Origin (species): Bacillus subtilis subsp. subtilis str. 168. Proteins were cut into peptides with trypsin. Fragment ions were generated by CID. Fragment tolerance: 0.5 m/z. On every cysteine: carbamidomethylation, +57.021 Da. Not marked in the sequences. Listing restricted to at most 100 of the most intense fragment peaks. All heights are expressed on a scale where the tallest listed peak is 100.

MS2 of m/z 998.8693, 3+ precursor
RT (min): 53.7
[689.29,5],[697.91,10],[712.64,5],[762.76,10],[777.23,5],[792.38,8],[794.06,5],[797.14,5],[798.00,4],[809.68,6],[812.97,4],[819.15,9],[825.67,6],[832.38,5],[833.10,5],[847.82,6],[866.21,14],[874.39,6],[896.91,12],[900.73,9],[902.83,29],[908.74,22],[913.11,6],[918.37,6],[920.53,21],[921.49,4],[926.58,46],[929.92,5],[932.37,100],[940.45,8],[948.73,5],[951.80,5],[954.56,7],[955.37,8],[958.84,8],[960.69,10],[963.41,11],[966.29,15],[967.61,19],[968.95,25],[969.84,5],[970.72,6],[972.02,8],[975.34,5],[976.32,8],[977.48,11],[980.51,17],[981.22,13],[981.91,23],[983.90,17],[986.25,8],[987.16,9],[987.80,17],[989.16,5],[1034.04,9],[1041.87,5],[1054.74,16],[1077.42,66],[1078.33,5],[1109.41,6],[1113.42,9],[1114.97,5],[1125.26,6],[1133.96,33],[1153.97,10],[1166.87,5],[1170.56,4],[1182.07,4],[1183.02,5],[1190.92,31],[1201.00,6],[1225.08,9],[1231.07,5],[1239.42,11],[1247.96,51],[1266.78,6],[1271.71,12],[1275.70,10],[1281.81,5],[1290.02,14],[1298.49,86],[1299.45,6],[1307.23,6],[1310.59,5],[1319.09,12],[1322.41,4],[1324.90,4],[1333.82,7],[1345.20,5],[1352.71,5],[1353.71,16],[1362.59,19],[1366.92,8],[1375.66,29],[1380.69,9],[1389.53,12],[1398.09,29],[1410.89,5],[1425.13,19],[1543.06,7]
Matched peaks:
m/z 967.61: y9
m/z 1054.74: y10
m/z 1266.78: y12
m/z 697.91: y13^2
m/z 762.76: y14^2
m/z 819.15: y15^2
m/z 900.73: y16^2
m/z 968.95: y17^2
m/z 1034.04: y18^2
m/z 1077.42: y19^2
m/z 1133.96: y20^2
m/z 1190.92: y21^2
m/z 1247.96: y22^2
m/z 1298.49: y23^2
m/z 1362.59: y24^2
m/z 908.74: y24^3
m/z 1398.09: y25^2
m/z 932.37: y25^3
m/z 1319.09: b24^2
m/z 1375.66: b25^2
m/z 1425.13: b26^2
m/z 1290.02: b23^2 or y23-17^2
Best hit: SIAQTNNLSEHYLEQLVSPLRNAGLVK
Probability correct: 0.99
Chemical formula: C131H216N38O42
Theoretical neutral mass: 2993.5934 Da
Precursor error: -2.5 ppm
Backbone bonds with an ion: 19 of 26
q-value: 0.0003
Measured neutral mass: 2993.586 Da
Residues the ladder does not order: S1-I2, L16-V17, P19-G24